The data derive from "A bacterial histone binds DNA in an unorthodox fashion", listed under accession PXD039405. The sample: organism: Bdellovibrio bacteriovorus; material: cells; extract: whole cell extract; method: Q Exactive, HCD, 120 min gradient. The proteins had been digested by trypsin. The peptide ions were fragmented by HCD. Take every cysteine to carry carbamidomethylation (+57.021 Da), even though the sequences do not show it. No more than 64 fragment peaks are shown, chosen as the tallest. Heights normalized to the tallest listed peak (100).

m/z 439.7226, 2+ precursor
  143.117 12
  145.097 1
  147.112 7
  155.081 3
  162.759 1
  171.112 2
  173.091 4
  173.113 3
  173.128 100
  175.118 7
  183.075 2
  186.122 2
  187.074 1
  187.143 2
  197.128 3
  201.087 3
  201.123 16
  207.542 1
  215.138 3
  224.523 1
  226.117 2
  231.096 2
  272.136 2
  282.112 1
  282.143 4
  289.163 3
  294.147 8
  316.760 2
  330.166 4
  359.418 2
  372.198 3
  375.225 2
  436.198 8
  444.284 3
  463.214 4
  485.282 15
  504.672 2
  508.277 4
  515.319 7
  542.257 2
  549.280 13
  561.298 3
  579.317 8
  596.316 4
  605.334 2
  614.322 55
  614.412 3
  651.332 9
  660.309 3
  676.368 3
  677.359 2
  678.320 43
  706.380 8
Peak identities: 175.118 y1 | 289.163 y2 | 436.198 y3 | 549.280 y4 | 678.320 y5 | 201.123 b2 | 330.166 b3 | 272.136 y2-NH3 | 372.198 y3-CH4SO | 485.282 y4-CH4SO | 614.322 y5-CH4SO | 660.309 y5-H2O | 173.128 a2
Assignment: SIEIM(ox)NR
Est. probability: 99%
Competing matches: none found
PTMs: oxidation on M5
Formula: C35H63N11O13S
Calculated monoisotopic mass: 877.4328 Da
Bonds covered: 5 of 6
Order not shown by the fragments: S1-I2